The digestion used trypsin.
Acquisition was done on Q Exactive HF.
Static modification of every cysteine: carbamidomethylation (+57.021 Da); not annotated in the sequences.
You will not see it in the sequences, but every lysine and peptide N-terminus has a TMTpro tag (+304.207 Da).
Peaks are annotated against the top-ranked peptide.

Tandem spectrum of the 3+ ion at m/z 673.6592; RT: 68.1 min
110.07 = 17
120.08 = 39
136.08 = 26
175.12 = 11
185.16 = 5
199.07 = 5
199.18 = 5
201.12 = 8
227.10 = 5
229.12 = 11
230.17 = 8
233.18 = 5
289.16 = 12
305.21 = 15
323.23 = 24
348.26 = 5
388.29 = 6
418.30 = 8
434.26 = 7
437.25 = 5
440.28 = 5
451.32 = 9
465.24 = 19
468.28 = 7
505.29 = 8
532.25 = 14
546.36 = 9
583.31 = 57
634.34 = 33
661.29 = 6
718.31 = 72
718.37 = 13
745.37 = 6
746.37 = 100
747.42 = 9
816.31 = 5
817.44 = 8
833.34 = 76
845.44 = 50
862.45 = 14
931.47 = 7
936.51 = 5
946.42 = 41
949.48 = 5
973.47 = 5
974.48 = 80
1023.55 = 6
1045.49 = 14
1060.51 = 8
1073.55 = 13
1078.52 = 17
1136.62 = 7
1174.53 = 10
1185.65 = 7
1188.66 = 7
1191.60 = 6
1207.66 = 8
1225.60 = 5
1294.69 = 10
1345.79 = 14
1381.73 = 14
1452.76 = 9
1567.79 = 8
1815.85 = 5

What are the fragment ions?
y1 175.12
y3 289.16
y5 532.25
y6 661.29
y7 718.31
y8 833.34
y9 946.42
y10 1045.49
y11 1174.53
b1 468.28
b2 583.31
b3 746.37
b4 845.44
b5 974.48
b6 1073.55
y8-NH3 816.31
a1 440.28
a3 718.37
a4 817.44
VE-CO internal 201.12
VE internal 229.12
imm. Y 136.08
intact tag 305.21

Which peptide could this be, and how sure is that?
YDYVEVIDGENEGGR 99%